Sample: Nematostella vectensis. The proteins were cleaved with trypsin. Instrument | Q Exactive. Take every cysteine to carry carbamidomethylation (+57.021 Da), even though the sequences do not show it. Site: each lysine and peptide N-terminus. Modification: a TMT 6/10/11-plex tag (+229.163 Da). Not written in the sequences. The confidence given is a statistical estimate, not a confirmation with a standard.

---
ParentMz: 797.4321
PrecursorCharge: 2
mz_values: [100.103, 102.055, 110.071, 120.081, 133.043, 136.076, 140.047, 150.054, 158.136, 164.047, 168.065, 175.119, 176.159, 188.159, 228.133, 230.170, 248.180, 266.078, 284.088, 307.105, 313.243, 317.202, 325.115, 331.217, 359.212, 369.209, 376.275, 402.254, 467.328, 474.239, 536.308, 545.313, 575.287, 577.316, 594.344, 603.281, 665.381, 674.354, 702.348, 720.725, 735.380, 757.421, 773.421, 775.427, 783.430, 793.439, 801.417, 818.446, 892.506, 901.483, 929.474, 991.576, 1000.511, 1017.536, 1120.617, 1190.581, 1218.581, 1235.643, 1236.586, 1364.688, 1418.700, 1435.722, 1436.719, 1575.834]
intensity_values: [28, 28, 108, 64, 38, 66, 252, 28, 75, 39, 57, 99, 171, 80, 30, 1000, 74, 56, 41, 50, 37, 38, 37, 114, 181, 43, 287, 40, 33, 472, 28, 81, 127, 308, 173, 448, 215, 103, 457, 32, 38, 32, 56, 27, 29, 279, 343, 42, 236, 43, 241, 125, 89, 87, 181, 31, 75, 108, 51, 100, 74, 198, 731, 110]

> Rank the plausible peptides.
EDEVVQAW(+31.99)K
Confidence: 90%
Competing matches: none in contention

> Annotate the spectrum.
376.275 = y1 | 594.344 = y2 | 665.381 = y3 | 793.439 = y4 | 892.506 = y5 | 991.576 = y6 | 1120.617 = y7 | 1235.643 = y8 | 359.212 = b1 | 474.239 = b2 | 603.281 = b3 | 702.348 = b4 | 801.417 = b5 | 929.474 = b6 | 1000.511 = b7 | 1218.581 = b8 | 577.316 = y2-NH3 | 775.427 = y4-H2O | 331.217 = a1 | 575.287 = a3 | 674.354 = a4 | 773.421 = a5 | 901.483 = a6 | 1190.581 = a8 | 228.133 = int(VQ) | 102.055 = immonium E | 230.170 = tag ion

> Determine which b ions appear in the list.
b1, b2, b3, b4, b5, b6, b7 and b8.

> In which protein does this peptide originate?
Spectrin beta chain (NEMVEDRAFT_v1g165235, A7S1C0), residues 1866 to 1874.